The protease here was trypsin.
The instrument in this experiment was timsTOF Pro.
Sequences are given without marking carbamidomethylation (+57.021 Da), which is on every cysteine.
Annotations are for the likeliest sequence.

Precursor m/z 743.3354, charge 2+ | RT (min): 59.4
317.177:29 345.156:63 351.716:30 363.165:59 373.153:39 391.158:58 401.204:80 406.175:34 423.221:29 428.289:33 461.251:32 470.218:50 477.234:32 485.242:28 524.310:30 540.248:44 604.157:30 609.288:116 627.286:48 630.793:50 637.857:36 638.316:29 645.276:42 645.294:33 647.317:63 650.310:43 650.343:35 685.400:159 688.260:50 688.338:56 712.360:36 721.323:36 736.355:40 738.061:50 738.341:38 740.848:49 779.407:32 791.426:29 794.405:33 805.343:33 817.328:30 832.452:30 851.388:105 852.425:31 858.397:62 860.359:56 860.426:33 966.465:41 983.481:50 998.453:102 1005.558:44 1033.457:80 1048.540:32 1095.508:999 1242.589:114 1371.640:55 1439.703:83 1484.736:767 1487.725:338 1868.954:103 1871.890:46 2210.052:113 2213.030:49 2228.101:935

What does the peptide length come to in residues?
Number of residues: 13.

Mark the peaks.
a4 = 363.165, b4-H2O = 373.153, b4 = 391.158, y3 = 423.221, y5 = 609.288, y11²⁺ = 650.310, y7 = 851.388, b8-NH3 = 860.359, y8 = 998.453, y9 = 1095.508, y10 = 1242.589

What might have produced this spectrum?
* EGGFPFNQGEEFK (confidence 99%)

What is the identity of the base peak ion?
The peak at m/z 1095.508 comes from y9, that is, the last 9 residues (PFNQGEEFK), charge 1+.

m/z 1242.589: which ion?
m/z 1242.589 = y10; the last 10 residues (FPFNQGEEFK), charge 1+.